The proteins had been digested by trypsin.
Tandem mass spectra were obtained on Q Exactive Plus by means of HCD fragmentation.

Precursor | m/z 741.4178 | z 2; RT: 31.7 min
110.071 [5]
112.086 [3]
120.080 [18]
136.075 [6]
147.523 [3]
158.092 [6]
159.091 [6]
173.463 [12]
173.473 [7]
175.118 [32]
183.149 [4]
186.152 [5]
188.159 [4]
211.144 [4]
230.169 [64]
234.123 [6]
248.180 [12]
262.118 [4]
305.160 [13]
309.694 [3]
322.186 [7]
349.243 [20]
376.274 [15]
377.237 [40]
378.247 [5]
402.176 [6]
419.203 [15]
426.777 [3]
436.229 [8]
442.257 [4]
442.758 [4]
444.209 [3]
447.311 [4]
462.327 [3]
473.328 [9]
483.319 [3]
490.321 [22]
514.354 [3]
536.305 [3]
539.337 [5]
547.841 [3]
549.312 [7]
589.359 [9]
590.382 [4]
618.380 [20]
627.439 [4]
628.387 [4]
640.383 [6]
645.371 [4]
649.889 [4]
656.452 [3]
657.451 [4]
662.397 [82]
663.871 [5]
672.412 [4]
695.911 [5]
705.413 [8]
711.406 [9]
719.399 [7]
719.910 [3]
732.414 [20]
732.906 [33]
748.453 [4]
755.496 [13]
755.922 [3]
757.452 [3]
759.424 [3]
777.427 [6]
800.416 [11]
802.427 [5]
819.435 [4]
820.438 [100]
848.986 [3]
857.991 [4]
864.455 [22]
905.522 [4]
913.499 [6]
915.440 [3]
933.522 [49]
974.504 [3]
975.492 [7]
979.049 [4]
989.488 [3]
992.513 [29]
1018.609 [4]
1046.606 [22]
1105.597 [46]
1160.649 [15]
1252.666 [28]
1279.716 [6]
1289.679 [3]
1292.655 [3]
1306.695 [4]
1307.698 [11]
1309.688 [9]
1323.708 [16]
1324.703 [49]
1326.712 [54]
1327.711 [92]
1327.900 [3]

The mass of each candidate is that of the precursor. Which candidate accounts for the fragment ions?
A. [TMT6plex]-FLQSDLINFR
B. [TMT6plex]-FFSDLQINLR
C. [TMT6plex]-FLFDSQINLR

Candidate A: [TMT6plex]-FLQSDLINFR. Matched b and y ions stand at 17 for A, 4 for B and 6 for C.

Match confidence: 99%
Fragment ions:
820.438,b5
662.397,y5
230.169,cleaved tag
933.522,b6
1105.597,y9
377.237,b1
732.906,precursor-NH3^2
175.118,y1
992.513,y8
864.455,y7
490.321,b2
1046.606,b7
349.243,a1
618.380,b3
732.414,precursor-H2O^2
120.080,F immonium
419.203,y3-NH3
1160.649,b8
305.160,y2-NH3
705.413,b4
436.229,y3
549.312,y4
322.186,y2
975.492,y8-NH3
234.123,int(NF-CO)
777.427,y6
158.092,y1-NH3
802.427,b5-H2O
262.118,int(NF)
905.522,a6
1018.609,a7
645.371,y5-NH3
590.382,a3
112.086,R-NH3 immonium
462.327,a2
444.209,int(LQSD)
974.504,y8-H2O